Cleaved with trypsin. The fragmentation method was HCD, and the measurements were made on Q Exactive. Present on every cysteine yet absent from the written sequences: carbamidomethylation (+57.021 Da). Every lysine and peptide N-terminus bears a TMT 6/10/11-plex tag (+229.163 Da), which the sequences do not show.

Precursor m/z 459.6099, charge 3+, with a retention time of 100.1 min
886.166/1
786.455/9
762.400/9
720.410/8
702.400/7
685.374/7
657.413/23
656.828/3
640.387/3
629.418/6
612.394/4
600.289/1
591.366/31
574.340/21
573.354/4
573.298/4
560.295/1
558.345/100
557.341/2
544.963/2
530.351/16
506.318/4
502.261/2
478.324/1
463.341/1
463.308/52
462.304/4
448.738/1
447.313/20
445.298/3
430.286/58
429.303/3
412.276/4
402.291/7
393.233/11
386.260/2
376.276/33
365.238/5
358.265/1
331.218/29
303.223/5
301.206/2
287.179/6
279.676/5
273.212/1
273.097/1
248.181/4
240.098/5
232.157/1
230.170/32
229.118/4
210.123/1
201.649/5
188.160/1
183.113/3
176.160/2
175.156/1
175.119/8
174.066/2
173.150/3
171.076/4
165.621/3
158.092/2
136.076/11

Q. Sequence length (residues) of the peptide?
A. It contains 8 residues.

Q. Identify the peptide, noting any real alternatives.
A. TVQVEQSK 0.99

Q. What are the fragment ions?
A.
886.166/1 [?]
786.455/9 [b5]
762.400/9 [?]
720.410/8 [y4]
702.400/7 [y4-H2O]
685.374/7 [?]
657.413/23 [b4]
656.828/3 [?]
640.387/3 [b4-NH3]
629.418/6 [a4]
612.394/4 [?]
600.289/1 [?]
591.366/31 [y3]
574.340/21 [y3-NH3]
573.354/4 [y3-H2O]
573.298/4 [?]
560.295/1 [?]
558.345/100 [b3]
557.341/2 [?]
544.963/2 [?]
530.351/16 [a3]
506.318/4 [?]
502.261/2 [?]
478.324/1 [?]
463.341/1 [?]
463.308/52 [y2]
462.304/4 [?]
448.738/1 [?]
447.313/20 [?]
445.298/3 [y2-H2O]
430.286/58 [b2]
429.303/3 [?]
412.276/4 [b2-H2O]
402.291/7 [a2]
393.233/11 [?]
386.260/2 [?]
376.276/33 [y1]
365.238/5 [?]
358.265/1 [y1-H2O]
331.218/29 [b1]
303.223/5 [a1]
301.206/2 [?]
287.179/6 [y3-H2O(2+)]
279.676/5 [?]
273.212/1 [?]
273.097/1 [?]
248.181/4 [?]
240.098/5 [?]
232.157/1 [y2(2+)]
230.170/32 [intact tag]
229.118/4 [int. VE]
210.123/1 [?]
201.649/5 [?]
188.160/1 [?]
183.113/3 [?]
176.160/2 [?]
175.156/1 [?]
175.119/8 [?]
174.066/2 [?]
173.150/3 [?]
171.076/4 [?]
165.621/3 [?]
158.092/2 [?]
136.076/11 [?]

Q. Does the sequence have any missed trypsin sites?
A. No, none.

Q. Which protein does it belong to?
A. Septin-7 (SEPTIN7, Q16181), residues 90 to 97.